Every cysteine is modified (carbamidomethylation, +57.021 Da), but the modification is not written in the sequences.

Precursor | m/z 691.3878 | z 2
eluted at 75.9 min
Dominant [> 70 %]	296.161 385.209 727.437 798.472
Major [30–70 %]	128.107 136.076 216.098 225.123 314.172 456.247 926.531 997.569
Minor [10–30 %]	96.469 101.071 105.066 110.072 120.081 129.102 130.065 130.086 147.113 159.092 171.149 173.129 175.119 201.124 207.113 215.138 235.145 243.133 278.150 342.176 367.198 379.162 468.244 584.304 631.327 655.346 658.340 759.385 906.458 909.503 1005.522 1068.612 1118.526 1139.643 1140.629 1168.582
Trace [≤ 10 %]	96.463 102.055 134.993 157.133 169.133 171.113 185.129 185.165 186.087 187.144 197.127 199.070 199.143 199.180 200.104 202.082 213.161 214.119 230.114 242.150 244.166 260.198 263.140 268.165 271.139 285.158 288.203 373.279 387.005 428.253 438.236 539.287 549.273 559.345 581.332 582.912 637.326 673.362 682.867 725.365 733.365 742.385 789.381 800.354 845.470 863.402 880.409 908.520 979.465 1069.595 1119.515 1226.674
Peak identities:
| m/z | ion |
|---|---|
| 147.113 | y1 +K |
| 260.198 | y2 +I |
| 373.279 | y3 +I |
| 559.345 | y5 +GE |
| 727.437 | y7 +PA |
| 798.472 | y8 +A |
| 926.531 | y9 +Q |
| 997.569 | y10 +A |
| 1068.612 | y11 +A |
| 1139.643 | y12 +A |
| 1226.674 | y13 +S |
| 243.133 | b2 +[+42.0106]-LS |
| 314.172 | b3 +A |
| 385.209 | b4 +A |
| 456.247 | b5 +A |
| 584.304 | b6 +Q |
| 655.346 | b7 +A |
| 129.102 | y1-18 |
| 130.086 | y1-17 |
| 908.520 | y9-18 |
| 909.503 | y9-17 |
| 225.123 | b2-18 |
| 296.161 | b3-18 |
| 367.198 | b4-18 |
| 438.236 | b5-18 |
| 637.326 | b7-18 |
| 128.107 | a1 |
| 215.138 | a2 |
| 428.253 | a5 |
| 682.867 | parent-17^2 |
| 200.104 | internal AQ |
| 214.119 | internal AAA |
| 230.114 | internal SAA |
| 271.139 | internal AAQ |
| 342.176 | internal AAAQ |
| 468.244 | internal PAGEI |
| 581.332 | internal PAGEII |
| 101.071 | immonium Q |
| 102.055 | immonium E |
Assignment: [+42.0106]-LSAAAQAPAGEIIK (confidence 80%)
Neutral mass: 1380.761 Da

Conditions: The study's record names Caenorhabditis briggsae and Pristionchus pacificus. The sample: material: whole animals (gravid adults); genotype: wild type; treatment: IgG control (rabbit IgG); time: adult; extract: immunoprecipitation. Digest: trypsin. Run on Q Exactive Plus, fragmented with HCD.